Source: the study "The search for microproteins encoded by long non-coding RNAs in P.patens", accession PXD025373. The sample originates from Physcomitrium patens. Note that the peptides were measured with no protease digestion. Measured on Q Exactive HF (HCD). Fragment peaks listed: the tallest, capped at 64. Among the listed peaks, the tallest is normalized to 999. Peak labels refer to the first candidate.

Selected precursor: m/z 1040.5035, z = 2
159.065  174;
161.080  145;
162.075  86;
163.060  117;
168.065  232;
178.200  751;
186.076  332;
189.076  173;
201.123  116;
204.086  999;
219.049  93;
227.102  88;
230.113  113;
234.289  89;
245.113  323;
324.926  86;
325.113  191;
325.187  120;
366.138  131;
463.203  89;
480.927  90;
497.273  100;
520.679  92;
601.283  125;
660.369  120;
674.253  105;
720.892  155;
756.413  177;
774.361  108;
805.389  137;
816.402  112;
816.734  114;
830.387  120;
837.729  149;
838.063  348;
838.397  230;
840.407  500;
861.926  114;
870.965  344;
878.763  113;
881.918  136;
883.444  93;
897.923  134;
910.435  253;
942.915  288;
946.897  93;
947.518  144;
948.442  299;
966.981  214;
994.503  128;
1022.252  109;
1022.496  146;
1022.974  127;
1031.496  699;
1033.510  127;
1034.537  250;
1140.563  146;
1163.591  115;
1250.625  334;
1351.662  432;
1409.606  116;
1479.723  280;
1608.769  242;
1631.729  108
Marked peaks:
660.369: y5
947.518: y8 +SSL
1034.537: y9 +S
1163.591: y10 +E
1250.625: y11 +S
1351.662: y12 +T
1479.723: y13 +Q
1608.769: y14 +E
840.407: y15 2+ +A
897.923: y16 2+ +D
948.442: y17 2+ +T
601.283: b6
830.387: b8 +QT
910.435: b17 2+
966.981: b18 2+ +L
756.413: y6-NH3
1031.496: parent-H2O 2+
Leading candidate: ALTDAEQTSESSSLKRDLE [99%]
Chemical formula: C84H142N24O37
Backbone bonds with an ion: 13 of 18
Source protein: 2-carboxy-D-arabinitol-1-phosphatase (LOC112277504, A0A2K1IEB2)
Location: 76-94
Protein's organism: Physcomitrium patens
Precursor neutral mass: 2078.992 Da